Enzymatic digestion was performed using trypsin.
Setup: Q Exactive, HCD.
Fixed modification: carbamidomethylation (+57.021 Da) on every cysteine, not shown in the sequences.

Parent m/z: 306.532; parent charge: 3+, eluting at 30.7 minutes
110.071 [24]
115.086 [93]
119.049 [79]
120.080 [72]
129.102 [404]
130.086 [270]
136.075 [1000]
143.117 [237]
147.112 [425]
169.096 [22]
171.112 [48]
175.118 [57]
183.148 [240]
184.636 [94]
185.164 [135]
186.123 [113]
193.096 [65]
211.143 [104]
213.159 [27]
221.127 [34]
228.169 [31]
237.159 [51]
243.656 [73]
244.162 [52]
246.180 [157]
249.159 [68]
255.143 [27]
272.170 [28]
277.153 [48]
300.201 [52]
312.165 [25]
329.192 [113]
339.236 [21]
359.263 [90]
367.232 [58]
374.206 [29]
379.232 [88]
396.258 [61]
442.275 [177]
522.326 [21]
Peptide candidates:
- GKPIYLVK (very strong, 99%)
Matched intensity: 70%
Order not fixed by the main ion series: G1-K2, P3-I4
Matched peaks: 129.102 y1-H2O+; 130.086 y1-NH3+; 136.075 immonium Y; 147.112 y1+; 169.096 b2-NH3+; 183.148 PI-CO internal; 185.164 LV-CO internal; 186.123 b2+; 211.143 PI internal; 213.159 LV internal; 228.169 y2-H2O+; 246.180 y2+; 249.159 IY-CO internal; 277.153 IY internal; 339.236 KPI internal; 359.263 y3+; 374.206 PIY internal; 379.232 b4-NH3+; 396.258 b4+; 522.326 y4+